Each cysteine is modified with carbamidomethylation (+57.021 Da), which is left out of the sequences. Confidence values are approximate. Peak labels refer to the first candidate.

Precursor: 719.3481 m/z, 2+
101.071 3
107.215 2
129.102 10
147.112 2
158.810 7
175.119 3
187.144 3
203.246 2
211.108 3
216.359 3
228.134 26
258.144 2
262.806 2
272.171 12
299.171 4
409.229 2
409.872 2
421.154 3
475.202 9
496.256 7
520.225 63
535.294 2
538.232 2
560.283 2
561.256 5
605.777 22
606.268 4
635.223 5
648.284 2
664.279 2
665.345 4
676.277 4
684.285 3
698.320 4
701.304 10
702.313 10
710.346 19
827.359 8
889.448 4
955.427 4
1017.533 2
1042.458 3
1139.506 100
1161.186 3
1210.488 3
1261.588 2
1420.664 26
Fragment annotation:
| m/z | ion |
|---|---|
| 175.119 | y1 +R |
| 272.171 | y2 +P |
| 409.229 | y3 +H |
| 496.256 | y4 +S |
| 698.320 | y6 +SD |
| 827.359 | y7 +E |
| 955.427 | y8 +Q |
| 1042.458 | y9 +S |
| 1139.506 | y10 +P |
| 605.777 | y11++ +A |
| 228.134 | b2 +LN |
| 299.171 | b3 +A |
| 561.256 | y10-H2O++ |
| 211.108 | b2-NH3 |
| 101.071 | immonium Q |
Leading candidate: LNAPSQESDSHPR
Confidence: high, 90%
Close rivals: none found
Modified residues: none
Elemental formula: C58H92N20O23
Calculated monoisotopic mass: 1436.6644 Da
Precursor error: +12.0 ppm
Explained intensity: 48%
Backbone bonds with an ion: 10 of 12
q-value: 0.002
Protein's organism: Homo sapiens
Cleavage: one end was not made by the enzyme
Stretches of unproven order: L1-N2, S8-D9

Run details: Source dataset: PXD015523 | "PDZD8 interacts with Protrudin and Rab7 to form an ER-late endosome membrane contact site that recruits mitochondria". The sample derives from Homo sapiens. Recorded for this sample: strain: HCT116; material: cells; treatment: DSP crosslinking; extract: immunoprecipitation, on-bead tryptic digest. Enzyme used for proteolysis: trypsin. Spectrometer: Q Exactive Plus. Fragment peaks have been charge-reduced to 1+ wherever their charge could be determined.